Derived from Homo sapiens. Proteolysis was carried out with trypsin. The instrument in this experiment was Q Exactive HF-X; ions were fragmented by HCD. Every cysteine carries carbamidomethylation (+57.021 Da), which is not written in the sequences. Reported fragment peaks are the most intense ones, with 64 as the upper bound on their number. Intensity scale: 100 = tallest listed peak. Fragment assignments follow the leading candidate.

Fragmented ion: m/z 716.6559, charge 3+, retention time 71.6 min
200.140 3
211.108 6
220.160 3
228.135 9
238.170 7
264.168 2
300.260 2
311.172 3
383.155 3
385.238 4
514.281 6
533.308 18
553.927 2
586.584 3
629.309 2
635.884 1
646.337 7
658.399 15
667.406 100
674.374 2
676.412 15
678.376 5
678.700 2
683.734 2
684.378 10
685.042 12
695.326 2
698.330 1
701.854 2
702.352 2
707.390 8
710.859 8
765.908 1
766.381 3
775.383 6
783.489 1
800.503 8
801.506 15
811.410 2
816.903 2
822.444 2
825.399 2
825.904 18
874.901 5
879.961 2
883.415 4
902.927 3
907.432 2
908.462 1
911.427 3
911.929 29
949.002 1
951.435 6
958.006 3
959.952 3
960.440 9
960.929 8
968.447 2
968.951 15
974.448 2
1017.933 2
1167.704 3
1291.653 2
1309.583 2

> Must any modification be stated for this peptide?
Yes, the peptide bears a heavy SILAC label on R11, phosphorylation on S13 and a SILAC label on K18.

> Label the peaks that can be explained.
y2 (238.170) | y3 (385.238) | y4 (514.281) | y5 (629.309) | y11^2 (695.326) | y14^2 (874.901) | y17^2 (1017.933) | b2 (228.135) | y2-H2O (220.160) | y6-H3PO4 (698.330) | y7-H3PO4 (811.410) | y11-H3PO4^2 (646.337) | y12-H3PO4^2 (710.859) | y13-H3PO4^2 (775.383) | y14-H3PO4^2 (825.904) | y15-H3PO4^2 (883.415) | y16-H3PO4^2 (911.929) | y17-H3PO4^2 (968.951) | b2-NH3 (211.108) | b4-NH3 (383.155) | a2 (200.140)

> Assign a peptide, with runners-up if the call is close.
LNGDTEEGFNR(+6.02)LS(+79.97)DEFSK(+4.03) - almost certain